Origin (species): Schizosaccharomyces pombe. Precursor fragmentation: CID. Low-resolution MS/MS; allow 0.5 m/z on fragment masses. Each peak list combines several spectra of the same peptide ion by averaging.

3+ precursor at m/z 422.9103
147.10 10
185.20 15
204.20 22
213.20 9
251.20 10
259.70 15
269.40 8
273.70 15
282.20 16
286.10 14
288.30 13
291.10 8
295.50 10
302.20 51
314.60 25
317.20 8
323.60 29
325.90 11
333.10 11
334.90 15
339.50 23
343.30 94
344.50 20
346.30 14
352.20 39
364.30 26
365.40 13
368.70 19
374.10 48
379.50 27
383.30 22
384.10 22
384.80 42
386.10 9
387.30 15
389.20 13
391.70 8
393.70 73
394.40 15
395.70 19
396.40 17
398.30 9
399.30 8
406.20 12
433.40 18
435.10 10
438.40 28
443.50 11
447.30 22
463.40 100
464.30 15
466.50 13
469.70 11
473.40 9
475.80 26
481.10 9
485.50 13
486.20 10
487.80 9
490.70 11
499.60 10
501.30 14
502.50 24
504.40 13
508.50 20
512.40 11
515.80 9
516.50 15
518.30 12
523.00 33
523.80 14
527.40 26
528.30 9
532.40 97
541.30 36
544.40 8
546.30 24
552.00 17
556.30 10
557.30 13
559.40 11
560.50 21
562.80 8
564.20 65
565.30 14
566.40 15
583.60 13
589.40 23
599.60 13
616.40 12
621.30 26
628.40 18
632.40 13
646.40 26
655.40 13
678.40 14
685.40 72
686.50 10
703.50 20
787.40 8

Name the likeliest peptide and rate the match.
1. HILVTGGSQGLGK (near certain, 99%)

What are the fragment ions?
147.10 y1, 204.20 y2, 317.20 y3, 374.10 y4, 589.40 y6, 295.50 y6(2+), 646.40 y7, 703.50 y8, 352.20 y8(2+), 251.20 b2, 364.30 b3, 463.40 b4, 564.20 b5, 621.30 b6, 678.40 b7, 383.30 b8(2+), 447.30 b9(2+), 475.80 b10(2+), 532.40 b11(2+), 302.20 b6-H2O(2+), 464.30 b4 iso1